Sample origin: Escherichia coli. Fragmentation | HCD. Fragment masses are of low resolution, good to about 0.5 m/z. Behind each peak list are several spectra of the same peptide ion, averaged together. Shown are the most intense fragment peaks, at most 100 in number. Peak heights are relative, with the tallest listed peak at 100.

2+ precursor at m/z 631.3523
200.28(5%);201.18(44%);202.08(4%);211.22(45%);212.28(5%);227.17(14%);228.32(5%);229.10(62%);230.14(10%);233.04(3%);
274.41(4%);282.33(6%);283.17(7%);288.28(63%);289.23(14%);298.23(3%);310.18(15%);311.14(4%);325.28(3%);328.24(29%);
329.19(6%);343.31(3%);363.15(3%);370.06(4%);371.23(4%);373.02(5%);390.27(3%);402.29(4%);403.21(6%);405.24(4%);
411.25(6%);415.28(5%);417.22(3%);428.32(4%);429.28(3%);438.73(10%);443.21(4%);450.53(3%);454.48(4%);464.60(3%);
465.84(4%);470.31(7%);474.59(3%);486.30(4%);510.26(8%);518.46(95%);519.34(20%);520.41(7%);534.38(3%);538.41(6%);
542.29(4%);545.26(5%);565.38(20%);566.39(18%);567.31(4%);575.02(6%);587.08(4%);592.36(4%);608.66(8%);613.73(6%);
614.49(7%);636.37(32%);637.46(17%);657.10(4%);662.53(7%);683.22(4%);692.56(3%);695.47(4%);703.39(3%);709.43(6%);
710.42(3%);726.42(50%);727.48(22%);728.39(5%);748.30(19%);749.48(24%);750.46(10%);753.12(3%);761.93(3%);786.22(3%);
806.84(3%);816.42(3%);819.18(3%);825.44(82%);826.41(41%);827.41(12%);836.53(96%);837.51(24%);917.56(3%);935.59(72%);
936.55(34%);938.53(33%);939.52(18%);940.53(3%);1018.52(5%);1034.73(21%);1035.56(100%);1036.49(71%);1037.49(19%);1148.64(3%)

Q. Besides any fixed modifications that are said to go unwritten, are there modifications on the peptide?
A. Yes: carbamidomethylation on C6.

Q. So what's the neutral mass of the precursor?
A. Take the m/z, subtract 1.00728, multiply what remains by 2, and you get 1260.690 Da.

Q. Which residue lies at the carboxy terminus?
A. Arginine [R].

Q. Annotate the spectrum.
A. b2 (227.17); y2 (288.28); y3 (403.21); y8++ or b5-H2O (518.46); y4 (566.39); y4 M+1 (567.31); y5 (726.42); y5 M+1 (727.48); y6 (825.44); y6 M+1 (826.41); y7 (938.53); y7 M+1 (939.52); y8-NH3 (1018.52); y8 (1035.56); y8 M+1 (1036.49); y9 (1148.64)

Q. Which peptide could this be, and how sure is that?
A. ILPLVC[Carbamidomethyl]YDLR
Confidence in the match: 99%

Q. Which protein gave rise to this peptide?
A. Omega-amidase YafV (yafV, Q47679), residues 136 to 145.

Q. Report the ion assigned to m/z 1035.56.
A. mz=1035.56; ion=y8; description=the last 8 residues (PLVCYDLR), charge 1+